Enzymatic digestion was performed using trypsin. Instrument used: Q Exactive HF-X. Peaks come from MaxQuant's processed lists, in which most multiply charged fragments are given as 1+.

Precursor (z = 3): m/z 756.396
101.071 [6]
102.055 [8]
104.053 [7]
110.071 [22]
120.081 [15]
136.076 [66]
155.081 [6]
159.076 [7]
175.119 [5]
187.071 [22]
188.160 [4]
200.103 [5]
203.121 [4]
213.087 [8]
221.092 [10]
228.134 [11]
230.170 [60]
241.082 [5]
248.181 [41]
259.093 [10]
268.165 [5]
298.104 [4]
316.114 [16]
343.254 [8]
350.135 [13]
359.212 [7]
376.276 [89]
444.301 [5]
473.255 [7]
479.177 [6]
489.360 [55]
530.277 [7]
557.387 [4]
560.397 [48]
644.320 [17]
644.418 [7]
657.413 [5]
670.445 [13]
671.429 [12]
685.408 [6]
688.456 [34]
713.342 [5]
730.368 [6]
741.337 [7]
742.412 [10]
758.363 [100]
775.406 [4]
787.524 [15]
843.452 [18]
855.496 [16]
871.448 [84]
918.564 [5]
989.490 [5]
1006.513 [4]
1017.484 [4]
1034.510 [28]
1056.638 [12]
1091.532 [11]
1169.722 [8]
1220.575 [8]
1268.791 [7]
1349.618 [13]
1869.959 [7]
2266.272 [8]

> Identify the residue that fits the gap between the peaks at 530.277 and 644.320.
Taking the difference yields 114.043, in agreement with asparagine (N), residue mass 114.043.

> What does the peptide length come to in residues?
Number of residues: 17.

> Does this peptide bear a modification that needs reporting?
Yes; a TMT 6/10/11-plex tag on the N-terminus and a TMT 6/10/11-plex tag on K17.

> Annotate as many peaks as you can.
{"imm. Q": 101.071, "imm. E": 102.055, "imm. M": 104.053, "imm. Y": 136.076, "int. GE-CO": 159.076, "int. GE": 187.071, "int. QA": 200.103, "int. YG": 221.092, "int. NL": 228.134, "intact tag": 230.170, "int. EE-H2O": 241.082, "int. EE": 259.093, "int. GEE-H2O": 298.104, "int. GEE": 316.114, "int. YGE": 350.135, "b1": 359.212, "y1": 376.276, "b3": 473.255, "int. YGEE": 479.177, "y2": 489.360, "b4": 530.277, "y3": 560.397, "b5": 644.320, "y4-H2O": 670.445, "y4-NH3": 671.429, "y4": 688.456, "a6": 730.368, "b6-NH3": 741.337, "b6": 758.363, "y5": 787.524, "a7": 843.452, "b7": 871.448, "y6": 918.564, "a8": 1006.513, "b8-NH3": 1017.484, "b8": 1034.510, "b9": 1091.532, "b10": 1220.575, "b11": 1349.618}

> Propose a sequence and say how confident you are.
(+229.16)-EGGGNNLYGEEMVQALK(+229.16) 99%

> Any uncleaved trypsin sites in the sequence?
None.